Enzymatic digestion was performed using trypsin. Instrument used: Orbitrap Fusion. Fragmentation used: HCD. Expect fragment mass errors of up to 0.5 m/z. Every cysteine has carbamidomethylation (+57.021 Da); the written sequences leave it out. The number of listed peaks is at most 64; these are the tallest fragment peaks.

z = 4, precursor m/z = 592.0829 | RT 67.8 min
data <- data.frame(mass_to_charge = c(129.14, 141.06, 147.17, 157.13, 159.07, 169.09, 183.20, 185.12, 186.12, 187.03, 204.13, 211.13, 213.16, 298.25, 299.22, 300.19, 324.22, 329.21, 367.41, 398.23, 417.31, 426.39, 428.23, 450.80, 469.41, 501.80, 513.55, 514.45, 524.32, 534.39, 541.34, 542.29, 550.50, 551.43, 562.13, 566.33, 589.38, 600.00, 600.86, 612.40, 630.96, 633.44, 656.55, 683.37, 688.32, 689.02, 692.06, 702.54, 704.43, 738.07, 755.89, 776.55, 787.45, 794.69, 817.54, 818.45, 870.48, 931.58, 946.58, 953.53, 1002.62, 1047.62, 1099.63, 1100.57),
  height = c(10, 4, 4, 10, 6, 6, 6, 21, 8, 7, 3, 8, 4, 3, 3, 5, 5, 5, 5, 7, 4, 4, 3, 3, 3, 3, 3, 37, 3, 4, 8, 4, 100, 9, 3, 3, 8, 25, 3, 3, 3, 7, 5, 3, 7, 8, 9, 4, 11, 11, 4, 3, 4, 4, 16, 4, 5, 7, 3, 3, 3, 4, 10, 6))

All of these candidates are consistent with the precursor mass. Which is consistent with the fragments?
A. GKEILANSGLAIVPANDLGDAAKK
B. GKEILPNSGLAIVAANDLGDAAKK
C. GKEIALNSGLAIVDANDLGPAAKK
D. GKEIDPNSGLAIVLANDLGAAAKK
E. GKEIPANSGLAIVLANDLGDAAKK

It's A: GKEILANSGLAIVPANDLGDAAKK.

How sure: near certain
Peaks accounted for: 129.14 y1-H2O, 147.17 y1, 417.31 y4, 428.23 b4, 501.80 y10++, 524.32 b5-NH3, 541.34 b5, 542.29 b5 isotope, 550.50 y11++, 589.38 y6, 600.00 y12++, 612.40 b6, 656.55 y13++, 692.06 y14++, 702.54 y7, 817.54 y8, 818.45 y8 isotope, 870.48 b9, 931.58 y9, 1002.62 y10, 1099.63 y11, 1100.57 y11 isotope